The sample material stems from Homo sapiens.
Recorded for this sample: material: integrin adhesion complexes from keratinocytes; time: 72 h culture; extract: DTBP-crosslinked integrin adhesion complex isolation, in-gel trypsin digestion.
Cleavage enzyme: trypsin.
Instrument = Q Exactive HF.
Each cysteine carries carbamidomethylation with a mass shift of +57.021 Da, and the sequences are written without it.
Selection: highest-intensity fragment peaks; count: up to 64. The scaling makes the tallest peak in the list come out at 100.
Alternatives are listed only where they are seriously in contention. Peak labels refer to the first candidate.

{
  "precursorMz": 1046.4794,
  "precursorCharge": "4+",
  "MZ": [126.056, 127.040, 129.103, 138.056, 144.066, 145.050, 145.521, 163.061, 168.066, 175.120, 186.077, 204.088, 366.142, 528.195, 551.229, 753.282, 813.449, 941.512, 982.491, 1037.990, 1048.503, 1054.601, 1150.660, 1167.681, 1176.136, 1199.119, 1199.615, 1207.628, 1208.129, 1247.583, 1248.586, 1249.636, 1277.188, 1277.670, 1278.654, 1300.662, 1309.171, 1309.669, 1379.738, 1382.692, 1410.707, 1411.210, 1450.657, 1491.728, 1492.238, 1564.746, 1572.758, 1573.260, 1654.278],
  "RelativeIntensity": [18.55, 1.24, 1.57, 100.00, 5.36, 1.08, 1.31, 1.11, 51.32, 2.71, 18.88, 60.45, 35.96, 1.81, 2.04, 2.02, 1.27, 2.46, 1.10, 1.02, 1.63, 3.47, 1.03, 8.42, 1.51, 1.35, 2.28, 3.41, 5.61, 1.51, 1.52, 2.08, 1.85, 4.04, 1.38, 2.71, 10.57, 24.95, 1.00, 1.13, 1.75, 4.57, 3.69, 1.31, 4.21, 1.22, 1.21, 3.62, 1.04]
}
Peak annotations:
y1 +R	175.120
y4 +NM[+15.9949]D	551.229
y6 +SD	753.282
y11	1247.583
b7	813.449
b8 +Q	941.512
b9 +L	1054.601
b10 +L	1167.681
b10-NH3	1150.660
ox HexNAc fragment	138.056
ox HexNAc fragment	144.066
ox HexNAc-2H2O	168.066
ox HexNAc-H2O	186.077
ox HexNAc	204.088
ox HexHexNAc	366.142
ox Hex2HexNAc	528.195
Y0^2	1207.628
Y1^2	1309.171
Y2^2	1410.707
Y3^2	1491.728
Y4^2	1572.758
Y0^2 13C	1208.129
y11 13C	1248.586
Y1^2 13C	1309.669
Y2^2 13C	1411.210
Y3^2 13C	1492.238
Y4^2 13C	1573.260
Rank 1: KIESINQQLLPLGNISDNM[+15.9949]DR carrying about 1769 Da of N-glycan of unsettled composition - 0.90